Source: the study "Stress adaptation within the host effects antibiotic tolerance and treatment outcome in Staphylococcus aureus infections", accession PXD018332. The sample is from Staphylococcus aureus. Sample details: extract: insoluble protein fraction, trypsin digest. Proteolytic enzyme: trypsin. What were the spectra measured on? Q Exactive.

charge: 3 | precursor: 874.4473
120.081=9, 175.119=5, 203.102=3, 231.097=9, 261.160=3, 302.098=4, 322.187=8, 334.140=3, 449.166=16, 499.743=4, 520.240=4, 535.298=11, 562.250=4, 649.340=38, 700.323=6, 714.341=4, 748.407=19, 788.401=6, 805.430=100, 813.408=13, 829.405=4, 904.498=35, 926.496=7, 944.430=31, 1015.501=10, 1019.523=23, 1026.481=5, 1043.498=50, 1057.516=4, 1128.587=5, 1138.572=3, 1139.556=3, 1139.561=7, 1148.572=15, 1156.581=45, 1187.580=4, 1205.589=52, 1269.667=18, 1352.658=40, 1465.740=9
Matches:
  TELKNDQDVLIFGEDVGVNGGVFR 99%
Elemental formula: C115H181N31O39; Bonds covered: 16 of 23; Precursor neutral mass: 2620.320 Da; Order not fixed by the main ion series: T1-E2, L3-Q7, G20-V22
Labelled peaks: {"F immonium": 120.08, "y1": 175.12, "a2": 203.10, "b2": 231.10, "internal-IF": 261.16, "internal-GED": 302.10, "y2": 322.19, "internal-FGE": 334.14, "internal-FGED": 449.17, "y5": 535.30, "y6": 649.34, "y7": 748.41, "y8-NH3": 788.40, "y8": 805.43, "b7": 829.41, "y9": 904.50, "b8": 944.43, "a9": 1015.50, "y10": 1019.52, "b9-NH3": 1026.48, "b9": 1043.50, "a10": 1128.59, "b10-H2O": 1138.57, "b10-NH3": 1139.56, "y11": 1148.57, "b10": 1156.58, "y12-H2O": 1187.58, "y12": 1205.59, "b11": 1269.67, "y13": 1352.66, "y14": 1465.74}